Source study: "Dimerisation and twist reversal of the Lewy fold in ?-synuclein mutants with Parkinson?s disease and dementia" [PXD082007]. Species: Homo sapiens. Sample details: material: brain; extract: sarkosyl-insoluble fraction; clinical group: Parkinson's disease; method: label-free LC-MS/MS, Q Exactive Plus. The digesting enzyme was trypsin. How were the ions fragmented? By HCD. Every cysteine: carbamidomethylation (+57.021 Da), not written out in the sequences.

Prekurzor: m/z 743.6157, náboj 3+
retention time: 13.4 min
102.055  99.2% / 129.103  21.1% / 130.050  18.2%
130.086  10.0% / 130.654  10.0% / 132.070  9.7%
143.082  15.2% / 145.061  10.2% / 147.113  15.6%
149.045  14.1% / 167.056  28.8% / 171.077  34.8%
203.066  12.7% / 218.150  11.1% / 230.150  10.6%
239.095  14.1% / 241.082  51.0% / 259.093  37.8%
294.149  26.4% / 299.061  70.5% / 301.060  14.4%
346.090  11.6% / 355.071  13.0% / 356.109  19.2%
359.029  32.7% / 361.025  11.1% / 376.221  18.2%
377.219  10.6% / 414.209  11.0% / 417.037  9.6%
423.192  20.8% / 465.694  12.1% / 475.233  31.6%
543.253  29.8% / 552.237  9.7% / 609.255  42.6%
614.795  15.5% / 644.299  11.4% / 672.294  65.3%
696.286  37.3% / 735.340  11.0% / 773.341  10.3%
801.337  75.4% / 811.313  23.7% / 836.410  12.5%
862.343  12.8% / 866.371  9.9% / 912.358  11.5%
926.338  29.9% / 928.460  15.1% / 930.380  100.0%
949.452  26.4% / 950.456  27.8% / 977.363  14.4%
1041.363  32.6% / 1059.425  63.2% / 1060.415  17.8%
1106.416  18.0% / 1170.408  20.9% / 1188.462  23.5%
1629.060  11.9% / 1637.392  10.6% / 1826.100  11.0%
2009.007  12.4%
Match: RGAEEEEEEEDDDSGEEM(+15.99)K
ID confidence: very strong
Elemental formula: C84H129N23O46S
Calculated mass: 2227.8183 Da
Precursor error: +3.1 ppm
Intensity explained: 63%
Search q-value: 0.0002
Neutral mass: 2227.825 Da
Residues whose order the peaks leave open: R1-E4
What each peak is: 147.113 -> y1 +K, 294.149 -> y2 +M(+15.99), 423.192 -> y3 +E, 552.237 -> y4 +E, 609.255 -> y5 +G, 696.286 -> y6 +S, 811.313 -> y7 +D, 926.338 -> y8 +D, 1041.363 -> y9 +D, 1170.408 -> y10 +E, 414.209 -> b4, 543.253 -> b5 +E, 672.294 -> b6 +E, 801.337 -> b7 +E, 930.380 -> b8 +E, 465.694 -> b8^2, 1059.425 -> b9 +E, 1188.462 -> b10 +E, 129.103 -> y1-18, 130.086 -> y1-17, 230.150 -> y2-64, 862.343 -> y8-64, 977.363 -> y9-64, 1106.416 -> y10-64, 644.299 -> a6, 773.341 -> a7, 145.061 -> int SG, 203.066 -> int DS, 241.082 -> int EE-18, 259.093 -> int EE, 346.090 -> int DDD, 102.055 -> imm. E